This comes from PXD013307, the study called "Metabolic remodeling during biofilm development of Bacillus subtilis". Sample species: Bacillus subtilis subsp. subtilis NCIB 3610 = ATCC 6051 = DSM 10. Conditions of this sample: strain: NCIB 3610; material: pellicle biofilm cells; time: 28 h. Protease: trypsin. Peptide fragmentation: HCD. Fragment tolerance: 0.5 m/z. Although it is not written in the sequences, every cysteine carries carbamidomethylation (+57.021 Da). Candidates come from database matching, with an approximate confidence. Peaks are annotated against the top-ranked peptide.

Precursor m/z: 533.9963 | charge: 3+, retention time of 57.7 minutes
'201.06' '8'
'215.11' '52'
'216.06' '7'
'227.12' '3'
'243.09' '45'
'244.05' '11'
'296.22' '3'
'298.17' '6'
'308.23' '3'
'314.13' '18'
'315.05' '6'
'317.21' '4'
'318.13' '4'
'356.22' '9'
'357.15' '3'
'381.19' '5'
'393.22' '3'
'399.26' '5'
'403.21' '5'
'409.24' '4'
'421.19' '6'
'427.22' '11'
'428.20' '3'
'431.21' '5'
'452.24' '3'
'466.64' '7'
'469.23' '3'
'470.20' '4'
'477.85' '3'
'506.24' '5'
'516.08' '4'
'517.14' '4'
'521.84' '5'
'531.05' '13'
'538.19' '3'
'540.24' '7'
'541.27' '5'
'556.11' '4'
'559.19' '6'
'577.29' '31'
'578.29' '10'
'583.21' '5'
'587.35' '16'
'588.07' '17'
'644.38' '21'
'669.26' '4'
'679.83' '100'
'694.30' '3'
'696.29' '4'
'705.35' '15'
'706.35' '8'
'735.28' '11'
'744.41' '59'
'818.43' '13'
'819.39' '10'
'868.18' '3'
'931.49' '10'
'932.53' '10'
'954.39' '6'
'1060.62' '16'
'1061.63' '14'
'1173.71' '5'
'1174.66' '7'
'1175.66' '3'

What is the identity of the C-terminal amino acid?
K (lysine).

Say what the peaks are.
y3 +GIK (317.21), y5 +PY (577.29), y6 +K (705.35), y7 +L (818.43), y8 +L (931.49), y9 +E (1060.62), y9^2 (531.05), y10 +I (1173.71), y10^2 (587.35), y11^2 +L (644.38), y12^2 +A (679.83), y13^2 +E (744.41), b2 +IE (243.09), b3 +A (314.13), b4 +L (427.22), b5 +I (540.24), b6 +E (669.26), b3-H2O (296.22), b4-H2O (409.24), a2 (215.11), a4 (399.26), b4 13C (428.20), y5 13C (578.29), y6 13C (706.35), y9 13C (1061.63)

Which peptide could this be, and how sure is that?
{"IEALIELLKPYGIK": "99%"}

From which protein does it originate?
Acetolactate synthase small subunit (ilvH, P37252), residues 132 to 145.

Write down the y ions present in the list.
y3, y5, y6, y7, y8, y9, y10, y11, y12 and y13.

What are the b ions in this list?
b2, b3, b4, b5 and b6.